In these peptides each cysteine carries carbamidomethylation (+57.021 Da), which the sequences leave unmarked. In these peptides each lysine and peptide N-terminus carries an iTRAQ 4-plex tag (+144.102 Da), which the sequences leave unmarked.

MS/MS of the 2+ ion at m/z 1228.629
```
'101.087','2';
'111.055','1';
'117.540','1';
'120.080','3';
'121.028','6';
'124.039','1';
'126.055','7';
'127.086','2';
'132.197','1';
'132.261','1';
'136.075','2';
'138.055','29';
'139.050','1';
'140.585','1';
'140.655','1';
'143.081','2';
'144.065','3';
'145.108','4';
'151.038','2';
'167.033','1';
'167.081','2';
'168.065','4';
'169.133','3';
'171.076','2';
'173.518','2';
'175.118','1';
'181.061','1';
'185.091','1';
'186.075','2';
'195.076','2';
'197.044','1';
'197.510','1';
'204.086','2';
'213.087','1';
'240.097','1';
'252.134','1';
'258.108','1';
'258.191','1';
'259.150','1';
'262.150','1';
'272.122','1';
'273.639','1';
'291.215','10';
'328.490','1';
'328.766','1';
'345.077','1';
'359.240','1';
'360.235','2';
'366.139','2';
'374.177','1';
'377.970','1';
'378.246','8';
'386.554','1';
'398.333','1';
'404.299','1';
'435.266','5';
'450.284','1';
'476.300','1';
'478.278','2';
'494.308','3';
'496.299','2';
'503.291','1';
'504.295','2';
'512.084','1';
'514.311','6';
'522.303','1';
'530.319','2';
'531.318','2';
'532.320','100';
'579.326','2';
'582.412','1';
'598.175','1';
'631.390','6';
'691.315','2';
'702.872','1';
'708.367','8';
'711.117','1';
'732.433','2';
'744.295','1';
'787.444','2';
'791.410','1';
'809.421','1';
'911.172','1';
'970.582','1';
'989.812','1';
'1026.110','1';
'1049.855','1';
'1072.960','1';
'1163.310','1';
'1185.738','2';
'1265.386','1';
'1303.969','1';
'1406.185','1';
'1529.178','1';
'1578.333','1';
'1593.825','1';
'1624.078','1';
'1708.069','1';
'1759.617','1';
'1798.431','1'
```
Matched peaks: 532.32 = y4 | 291.22 = y1 | 378.25 = y2 | 708.37 = b5 | 631.39 = y5 | 514.31 = y4-H2O | 435.27 = y3 | 145.11 = intact tag | 494.31 = a3 | 120.08 = imm F | 579.33 = b4 | 167.08 = int SP-H2O | 732.43 = y6 | 504.30 = b3-H2O | 360.24 = y2-H2O | 136.08 = imm Y | 185.09 = int SP | 240.10 = int QE-H2O | 258.11 = int QE | 258.19 = b1 | 522.30 = b3 | 791.41 = b6-H2O | 359.24 = b2 | 809.42 = b6
Match: ITYGETGGNSPVQEFTVPGSK
Assignment confidence: high, 99%
Alternatives: none close
Mods: only the fixed ones
Molecular formula: C103[13C]6H170N26[15N]2O36
Calculated mass: 2455.2475 Da
Bond coverage: 12 of 20
Protein: Fibronectin (FN1, P02751)
Residues: 1571-1591
Residues whose order the peaks leave open: G7-F15

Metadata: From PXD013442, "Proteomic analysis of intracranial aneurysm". Sample origin: Homo sapiens. Proteolytic enzyme: trypsin. The instrument was LTQ Orbitrap, and the fragmentation method was HCD.